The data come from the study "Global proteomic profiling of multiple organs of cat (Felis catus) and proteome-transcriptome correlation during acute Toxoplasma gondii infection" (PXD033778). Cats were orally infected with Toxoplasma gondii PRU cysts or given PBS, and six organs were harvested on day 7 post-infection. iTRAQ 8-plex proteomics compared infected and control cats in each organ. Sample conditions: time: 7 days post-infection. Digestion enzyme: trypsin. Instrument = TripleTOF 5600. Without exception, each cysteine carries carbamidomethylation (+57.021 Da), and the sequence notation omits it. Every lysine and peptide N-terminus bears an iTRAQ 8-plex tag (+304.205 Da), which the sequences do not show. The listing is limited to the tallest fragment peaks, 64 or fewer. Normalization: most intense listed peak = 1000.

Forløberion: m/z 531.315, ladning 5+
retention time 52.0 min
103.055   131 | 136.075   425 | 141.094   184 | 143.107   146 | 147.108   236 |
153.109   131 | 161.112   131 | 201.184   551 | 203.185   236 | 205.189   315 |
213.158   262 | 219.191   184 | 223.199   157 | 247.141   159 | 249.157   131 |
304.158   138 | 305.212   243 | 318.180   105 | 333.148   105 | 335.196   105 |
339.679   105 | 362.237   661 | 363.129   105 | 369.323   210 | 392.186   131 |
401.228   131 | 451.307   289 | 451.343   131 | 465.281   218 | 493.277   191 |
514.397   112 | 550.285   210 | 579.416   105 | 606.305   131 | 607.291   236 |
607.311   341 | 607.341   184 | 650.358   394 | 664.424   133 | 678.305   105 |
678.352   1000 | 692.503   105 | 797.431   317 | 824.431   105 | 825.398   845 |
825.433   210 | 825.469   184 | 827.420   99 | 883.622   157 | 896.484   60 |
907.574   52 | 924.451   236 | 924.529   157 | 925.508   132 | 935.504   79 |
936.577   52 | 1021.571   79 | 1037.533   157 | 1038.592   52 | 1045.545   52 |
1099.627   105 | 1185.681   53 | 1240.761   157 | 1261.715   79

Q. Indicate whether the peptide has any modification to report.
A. None.

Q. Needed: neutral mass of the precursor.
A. 2651.539 Da = 5 × (m/z − 1.00728).

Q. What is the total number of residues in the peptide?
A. Peptide length = 16 residues.

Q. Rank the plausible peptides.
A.
  GMGGAFVLVLYDEIKK, strong
  GMGGAFVLVLYDELKK, very weak

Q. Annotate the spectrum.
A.
immonium Y	136.075
whole tag	305.212
internal AFV	318.180
b_1+	362.237
a_2+	465.281
b_2+	493.277
b_3+	550.285
b_4+	607.311
a_5+	650.358
b_5+	678.352
a_6+	797.431
b_6+	825.433
y_2+	883.622
y_5+	1240.761